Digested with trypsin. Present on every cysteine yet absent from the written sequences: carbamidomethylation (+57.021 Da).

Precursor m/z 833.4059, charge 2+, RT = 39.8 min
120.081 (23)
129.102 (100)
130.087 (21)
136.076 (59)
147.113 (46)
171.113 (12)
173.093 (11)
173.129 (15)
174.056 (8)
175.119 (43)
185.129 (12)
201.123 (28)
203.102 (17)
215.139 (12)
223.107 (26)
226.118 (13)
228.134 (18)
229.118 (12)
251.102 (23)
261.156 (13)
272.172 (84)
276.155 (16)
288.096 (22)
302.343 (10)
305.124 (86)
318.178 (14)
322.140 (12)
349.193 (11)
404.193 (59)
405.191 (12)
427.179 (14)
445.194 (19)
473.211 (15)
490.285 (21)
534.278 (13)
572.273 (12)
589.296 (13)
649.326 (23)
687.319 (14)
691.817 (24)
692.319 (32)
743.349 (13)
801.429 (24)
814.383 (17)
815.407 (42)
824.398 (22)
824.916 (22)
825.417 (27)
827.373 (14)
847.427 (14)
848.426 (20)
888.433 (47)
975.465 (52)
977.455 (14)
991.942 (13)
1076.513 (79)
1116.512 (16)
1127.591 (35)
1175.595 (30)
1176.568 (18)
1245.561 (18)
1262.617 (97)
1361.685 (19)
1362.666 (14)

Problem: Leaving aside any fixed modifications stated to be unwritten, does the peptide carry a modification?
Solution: Modifications to report: none.

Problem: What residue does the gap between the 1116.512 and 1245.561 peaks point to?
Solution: The two peaks differ by 129.049; this matches glutamate (E), residue mass 129.043.

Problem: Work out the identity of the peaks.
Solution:
  147.113 y1
  261.156 y2
  318.178 y3
  1116.512 y9
  1245.561 y10
  691.817 y11++
  171.113 b2
  129.102 y1-H2O
  130.087 y1-NH3
  404.193 y7-NH3++
  824.398 parent-H2O++
  136.076 imm Y
  692.319 y11++ 13C

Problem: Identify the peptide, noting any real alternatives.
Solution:
1) LGLHEEYTEYLGNK | 0.99

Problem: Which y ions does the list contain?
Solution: y1, y2, y3, y9, y10 and y11.

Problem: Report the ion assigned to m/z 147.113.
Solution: m/z 147.113 is y1: the last residue (K), charge 1+.

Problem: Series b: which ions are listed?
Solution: b2.

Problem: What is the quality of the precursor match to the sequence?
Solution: theoretical_mz=833.4096; error=-4.4 ppm.